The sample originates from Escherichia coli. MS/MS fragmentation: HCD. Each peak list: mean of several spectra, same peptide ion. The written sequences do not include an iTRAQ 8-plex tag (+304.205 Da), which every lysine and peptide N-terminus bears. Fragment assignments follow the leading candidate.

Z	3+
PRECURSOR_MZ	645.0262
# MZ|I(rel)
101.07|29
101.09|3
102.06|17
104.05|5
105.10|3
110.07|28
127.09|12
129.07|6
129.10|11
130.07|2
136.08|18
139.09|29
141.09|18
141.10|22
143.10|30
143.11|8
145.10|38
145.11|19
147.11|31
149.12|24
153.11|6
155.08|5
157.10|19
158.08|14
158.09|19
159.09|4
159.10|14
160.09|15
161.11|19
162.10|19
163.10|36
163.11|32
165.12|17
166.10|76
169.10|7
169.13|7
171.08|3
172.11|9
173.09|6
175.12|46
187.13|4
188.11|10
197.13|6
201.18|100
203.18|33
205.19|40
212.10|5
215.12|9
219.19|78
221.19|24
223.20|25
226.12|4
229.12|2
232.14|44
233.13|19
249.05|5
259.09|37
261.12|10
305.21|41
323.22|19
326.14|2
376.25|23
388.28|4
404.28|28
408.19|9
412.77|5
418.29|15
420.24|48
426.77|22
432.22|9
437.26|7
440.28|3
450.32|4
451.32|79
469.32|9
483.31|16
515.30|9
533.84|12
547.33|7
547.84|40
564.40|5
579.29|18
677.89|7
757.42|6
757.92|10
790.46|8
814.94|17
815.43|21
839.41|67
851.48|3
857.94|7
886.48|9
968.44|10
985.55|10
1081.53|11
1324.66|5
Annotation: {"y1 +R": 175.12, "y2 +G": 232.14, "y4 +AE": 432.22, "y5 +F": 579.29, "y7 +PY": 839.41, "y8 +E": 968.44, "y9 +L": 1081.53, "y10^2+ +K": 757.42, "b1 +D": 420.24, "b2^2+ +K": 426.77, "b3^2+ +L": 483.31, "b4^2+ +E": 547.84, "b6^2+ +PY": 677.89, "b9^2+ +FAE": 851.48, "y1-NH3": 158.09, "y2-NH3": 215.12, "int. PYF": 408.19, "immonium E": 102.06, "immonium Y": 136.08, "cleaved tag": 305.21, "y10^2+ 13C": 757.92}
Suggested sequence: DKLEPYFAEGR
Confidence in the match: 99%
Modifications: only the fixed ones | Monoisotopic mass: 1932.0566 Da | Share of listed intensity explained: 26% | Order taken from the database: P5-Y6, A8-E9